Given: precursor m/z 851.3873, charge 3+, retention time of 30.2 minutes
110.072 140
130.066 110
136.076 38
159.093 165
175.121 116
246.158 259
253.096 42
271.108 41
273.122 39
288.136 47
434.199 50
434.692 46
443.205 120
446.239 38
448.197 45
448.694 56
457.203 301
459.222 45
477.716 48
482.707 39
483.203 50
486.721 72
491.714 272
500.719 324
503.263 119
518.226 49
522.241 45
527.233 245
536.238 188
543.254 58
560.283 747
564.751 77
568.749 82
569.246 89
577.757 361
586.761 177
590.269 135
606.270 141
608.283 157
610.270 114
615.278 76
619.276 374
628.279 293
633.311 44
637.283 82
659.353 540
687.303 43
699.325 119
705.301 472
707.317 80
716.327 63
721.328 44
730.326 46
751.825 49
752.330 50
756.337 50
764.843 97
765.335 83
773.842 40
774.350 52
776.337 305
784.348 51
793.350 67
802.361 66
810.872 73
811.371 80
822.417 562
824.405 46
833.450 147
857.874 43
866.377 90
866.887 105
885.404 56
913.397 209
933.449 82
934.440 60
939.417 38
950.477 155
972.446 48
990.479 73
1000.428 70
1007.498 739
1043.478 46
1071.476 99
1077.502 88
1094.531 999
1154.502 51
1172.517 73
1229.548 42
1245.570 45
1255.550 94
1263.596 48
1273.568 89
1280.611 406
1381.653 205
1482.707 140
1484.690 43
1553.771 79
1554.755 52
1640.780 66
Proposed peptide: (ac)-NNYRNAHSATTWSGQYVGGAEAR 0.85; something else 0.15
Formula: C108H158N36O37 | Calculated mass: 2551.1589 Da | Error: -7.4 ppm | Matched intensity: 55% | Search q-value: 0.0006 | Protein: Streptavidin (P22629) | Protein positions: 105-127 | Organism: Streptomyces avidinii | Order taken from the database: N1-N2, Y3-R4, N5-H7, S8-A9, A20-E21
Fragment assignments:
mz,ion
110.072,imm H
136.076,imm Y
159.093,imm W
175.121,y1
246.158,y2
253.096,b2-H2O
271.108,b2
273.122,internal SGQ
288.136,internal TW
446.239,y4
448.197,b7-NH3^2+
491.714,b8-NH3^2+
503.263,y5
527.233,b9-NH3^2+
543.254,y6-NH3
560.283,y6
577.757,b10-NH3^2+
590.269,b4
628.279,b11-NH3^2+
659.353,y7
721.328,b12-NH3^2+
764.843,b13-NH3^2+
793.350,b14-NH3^2+
822.417,y8
933.449,y9-NH3
950.477,y9
990.479,y10-NH3
1007.498,y10
1077.502,y11-NH3
1094.531,y11
1154.502,b10-NH3
1255.550,b11-NH3
1263.596,y12-NH3
1280.611,y12
1381.653,y13
1482.707,y14
1640.780,y16

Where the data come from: organism=Mus musculus. The digest was prepared with trypsin. Run on Orbitrap Fusion Lumos, fragmented with HCD.